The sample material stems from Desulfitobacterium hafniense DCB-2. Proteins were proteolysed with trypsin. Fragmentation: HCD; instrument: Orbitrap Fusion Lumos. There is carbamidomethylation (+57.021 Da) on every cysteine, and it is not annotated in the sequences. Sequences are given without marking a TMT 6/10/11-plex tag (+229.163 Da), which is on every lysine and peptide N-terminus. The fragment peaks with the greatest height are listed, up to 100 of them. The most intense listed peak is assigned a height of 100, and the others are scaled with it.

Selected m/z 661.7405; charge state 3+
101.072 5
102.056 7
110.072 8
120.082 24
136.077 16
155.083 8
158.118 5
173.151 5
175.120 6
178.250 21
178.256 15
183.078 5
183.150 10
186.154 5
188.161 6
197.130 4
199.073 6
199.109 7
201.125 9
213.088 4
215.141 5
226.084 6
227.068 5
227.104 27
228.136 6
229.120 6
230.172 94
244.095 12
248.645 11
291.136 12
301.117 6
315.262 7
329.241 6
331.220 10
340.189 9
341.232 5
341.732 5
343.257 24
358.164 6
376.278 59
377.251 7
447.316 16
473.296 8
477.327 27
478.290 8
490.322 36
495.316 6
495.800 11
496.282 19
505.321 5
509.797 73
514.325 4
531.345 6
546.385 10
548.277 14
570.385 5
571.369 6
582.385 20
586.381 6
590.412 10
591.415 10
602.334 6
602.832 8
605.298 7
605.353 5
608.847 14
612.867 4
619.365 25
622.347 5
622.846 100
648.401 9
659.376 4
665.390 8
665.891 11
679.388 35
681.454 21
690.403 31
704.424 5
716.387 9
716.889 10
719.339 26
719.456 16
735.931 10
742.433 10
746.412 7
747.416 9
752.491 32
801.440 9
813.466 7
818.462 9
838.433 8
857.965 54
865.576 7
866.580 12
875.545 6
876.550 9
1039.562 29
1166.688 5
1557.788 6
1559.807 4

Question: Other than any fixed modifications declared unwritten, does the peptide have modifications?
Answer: No reportable modification.

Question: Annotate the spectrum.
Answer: Imm-E 102.056, intact tag 230.172, a1 315.262, b1 343.257, y1 376.278, y2 477.327, b4 582.385, y3 590.412, b5 681.454, y4 719.456, b6 752.491, b7 865.576, y6 875.545

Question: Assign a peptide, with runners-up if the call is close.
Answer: IPAAVAINEGVELTK, almost certain

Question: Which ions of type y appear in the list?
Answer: y1, y2, y3, y4 and y6.